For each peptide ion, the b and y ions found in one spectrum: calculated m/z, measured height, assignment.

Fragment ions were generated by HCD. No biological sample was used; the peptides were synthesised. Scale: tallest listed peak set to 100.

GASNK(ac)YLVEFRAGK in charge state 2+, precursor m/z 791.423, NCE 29
129.07, 3 [b2] / 147.11, 4 [y1] / 204.13, 2 [y2] / 216.10, 3 [b3] /
275.17, 4 [y3] / 330.14, 10 [b4] / 431.27, 17 [y4] / 500.25, 31 [b5] /
578.34, 44 [y5] / 626.86, 13 [y10 2+] / 663.31, 11 [b6] / 683.88, 20 [y11 2+] /
707.38, 74 [y6] / 718.37, 10 [b13 2+] / 727.39, 42 [y12 2+] / 762.91, 9 [y13 2+] /
776.39, 10 [b7] / 806.45, 72 [y7] / 875.46, 7 [b8] / 919.54, 92 [y8] /
1082.60, 100 [y9] / 1252.70, 20 [y10] / 1307.67, 3 [b11]

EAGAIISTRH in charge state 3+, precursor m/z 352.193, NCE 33
156.08, 52 [y1] / 201.09, 1 [b2] / 250.63, 3 [y4 2+] / 258.11, 2 [b3] /
307.17, 9 [y5 2+] / 312.18, 3 [y2] / 329.15, 4 [b4] / 363.72, 2 [y6 2+] /
413.23, 13 [y3] / 427.75, 1 [y8 2+] / 500.26, 100 [y4] / 613.34, 50 [y5] /
726.43, 5 [y6]

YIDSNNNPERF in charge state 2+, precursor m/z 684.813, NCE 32
166.09, 2 [y1] / 277.15, 13 [b2] / 322.19, 10 [y2] / 392.18, 9 [b3] /
451.23, 3 [y3] / 548.28, 42 [y4] / 662.33, 15 [y5] / 776.37, 15 [y6] /
821.34, 2 [b7] / 890.41, 13 [y7] / 977.44, 41 [y8] / 1092.47, 100 [y9] /
1205.55, 7 [y10]

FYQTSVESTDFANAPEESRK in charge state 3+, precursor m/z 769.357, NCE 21
311.14, 30 [b2] / 373.20, 3 [y6 2+] / 439.20, 22 [b3] / 540.25, 11 [b4] /
574.79, 3 [y10 2+] / 627.28, 3 [b5] / 726.35, 22 [b6] / 745.38, 5 [y6] /
790.86, 41 [y14 2+] / 816.42, 3 [y7] / 840.40, 32 [y15 2+] / 855.39, 3 [b7] /
883.91, 54 [y16 2+] / 934.44, 100 [y17 2+] / 998.47, 86 [y18 2+] / 1080.00, 5 [y19 2+] /
1080.48, 11 [b19 2+]

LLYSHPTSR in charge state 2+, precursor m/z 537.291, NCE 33
175.12, 60 [y1] / 227.18, 25 [b2] / 262.15, 10 [y2] / 299.16, 25 [y5 2+] /
342.67, 15 [y6 2+] / 424.21, 37 [y7 2+] / 460.25, 100 [y4] / 480.75, 19 [y8 2+] /
597.31, 33 [y5] / 684.34, 59 [y6] / 847.41, 94 [y7] / 960.49, 10 [y8]